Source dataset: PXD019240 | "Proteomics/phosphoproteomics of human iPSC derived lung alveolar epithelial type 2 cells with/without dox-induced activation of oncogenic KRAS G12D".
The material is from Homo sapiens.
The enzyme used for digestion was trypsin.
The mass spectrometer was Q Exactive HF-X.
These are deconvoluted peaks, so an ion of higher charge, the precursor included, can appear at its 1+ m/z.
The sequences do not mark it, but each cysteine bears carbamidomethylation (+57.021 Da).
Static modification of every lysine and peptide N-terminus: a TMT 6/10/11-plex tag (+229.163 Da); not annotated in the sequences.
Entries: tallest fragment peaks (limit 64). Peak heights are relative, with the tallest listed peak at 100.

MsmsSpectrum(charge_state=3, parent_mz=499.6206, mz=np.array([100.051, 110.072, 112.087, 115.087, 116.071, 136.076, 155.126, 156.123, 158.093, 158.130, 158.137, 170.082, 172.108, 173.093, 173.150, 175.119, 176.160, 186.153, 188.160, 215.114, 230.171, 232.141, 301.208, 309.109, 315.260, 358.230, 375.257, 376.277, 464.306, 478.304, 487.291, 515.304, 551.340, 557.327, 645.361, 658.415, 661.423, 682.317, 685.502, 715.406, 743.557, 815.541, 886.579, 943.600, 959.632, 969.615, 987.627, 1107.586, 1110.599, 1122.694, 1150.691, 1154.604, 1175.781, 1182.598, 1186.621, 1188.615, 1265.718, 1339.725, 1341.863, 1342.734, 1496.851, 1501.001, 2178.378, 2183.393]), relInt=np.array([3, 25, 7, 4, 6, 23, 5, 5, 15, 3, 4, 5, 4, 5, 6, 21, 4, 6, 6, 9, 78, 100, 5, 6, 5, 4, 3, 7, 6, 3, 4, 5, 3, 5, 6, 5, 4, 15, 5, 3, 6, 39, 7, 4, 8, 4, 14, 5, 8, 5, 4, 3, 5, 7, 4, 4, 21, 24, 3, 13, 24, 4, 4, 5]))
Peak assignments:
mz,ion
175.119,y(1) +R
232.141,y(2) +G
682.317,y(6)
1154.604,y(8) +KD
815.541,b(3) +LKD
886.579,b(4) +A
987.627,b(5) +T
1150.691,b(6) +Y
1265.718,b(7) +D
158.093,y(1)-NH3
215.114,y(2)-NH3
969.615,b(5)-H2O
315.260,a(1)
959.632,a(5)
1122.694,a(6)
1496.851,precursor
173.093,internal AT
112.087,immonium R-NH3
136.076,immonium Y
230.171,whole tag
Peptide: LKDATYDGR
Est. probability: 99%
Modified residues: only the fixed ones; Intensity explained: 61%; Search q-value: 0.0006; Protein match: Alsin (ALS2, Q96Q42); Organism: Homo sapiens; Observed mass: 1495.840 Da